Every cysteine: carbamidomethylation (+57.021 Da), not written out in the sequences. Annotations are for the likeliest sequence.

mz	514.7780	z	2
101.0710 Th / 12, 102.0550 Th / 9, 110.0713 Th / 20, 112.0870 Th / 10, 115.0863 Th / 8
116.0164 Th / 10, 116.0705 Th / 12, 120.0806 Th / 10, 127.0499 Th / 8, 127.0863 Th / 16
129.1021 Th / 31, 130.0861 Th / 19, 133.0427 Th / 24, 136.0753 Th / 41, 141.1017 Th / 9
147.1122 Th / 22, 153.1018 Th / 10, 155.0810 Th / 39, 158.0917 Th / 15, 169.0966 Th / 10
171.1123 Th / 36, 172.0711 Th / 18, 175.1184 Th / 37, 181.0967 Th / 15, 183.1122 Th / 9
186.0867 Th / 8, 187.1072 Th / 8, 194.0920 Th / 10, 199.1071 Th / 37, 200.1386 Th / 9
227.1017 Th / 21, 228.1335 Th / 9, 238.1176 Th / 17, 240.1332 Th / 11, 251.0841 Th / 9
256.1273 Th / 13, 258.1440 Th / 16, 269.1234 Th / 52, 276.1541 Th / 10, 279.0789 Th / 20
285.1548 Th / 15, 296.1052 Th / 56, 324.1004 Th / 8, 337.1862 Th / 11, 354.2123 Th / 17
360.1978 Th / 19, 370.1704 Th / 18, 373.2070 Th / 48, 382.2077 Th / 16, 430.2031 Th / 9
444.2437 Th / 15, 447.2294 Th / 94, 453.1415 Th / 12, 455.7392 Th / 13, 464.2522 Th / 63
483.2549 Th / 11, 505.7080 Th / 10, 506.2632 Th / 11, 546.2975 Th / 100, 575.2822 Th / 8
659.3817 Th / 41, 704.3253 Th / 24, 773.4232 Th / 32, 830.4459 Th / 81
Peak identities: 546.30 is y5 | 447.23 is y4 | 830.45 is y8 | 464.25 is y9^2 | 269.12 is int. PGN | 659.38 is y6 | 155.08 is int. PG | 175.12 is y1 | 199.11 is b2 | 171.11 is a2 | 773.42 is y7 | 360.20 is y3 | 370.17 is b4 | 172.07 is int. GN | 238.12 is b3-H2O | 127.09 is int. PG-CO | 382.21 is int. PGNL | 158.09 is y1-NH3 | 181.10 is b2-H2O | 285.15 is int. GNL | 256.13 is b3 | 455.74 is y9-NH3^2 | 101.07 is imm(Q) | 483.25 is b5 | 506.26 is prec-NH3^2 | 169.10 is int. VS-H2O | 112.09 is imm(R-NH3) | 228.13 is a3 | 430.20 is y4-NH3 | 187.11 is int. VS | 186.09 is int. GQ
Sequence: TPGNLVSGQR
Match confidence: 0.99
Could also be: none found
Mods: none
Molecular formula: C42H73N15O15
Error: +0.4 ppm
Intensity explained: 61%
Backbone bonds with an ion: 8 of 9
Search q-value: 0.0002
Protein: BMA-TLN-1, isoform a (bma-tln-1, A0A0J9Y905)
Location: 474-483
Neutral mass: 1027.541 Da
Order not fixed by the main ion series: G8-Q9

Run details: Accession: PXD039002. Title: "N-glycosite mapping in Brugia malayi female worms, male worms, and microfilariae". This one is from Brugia malayi. Digest: trypsin. How were the spectra acquired? On Q Exactive, using HCD.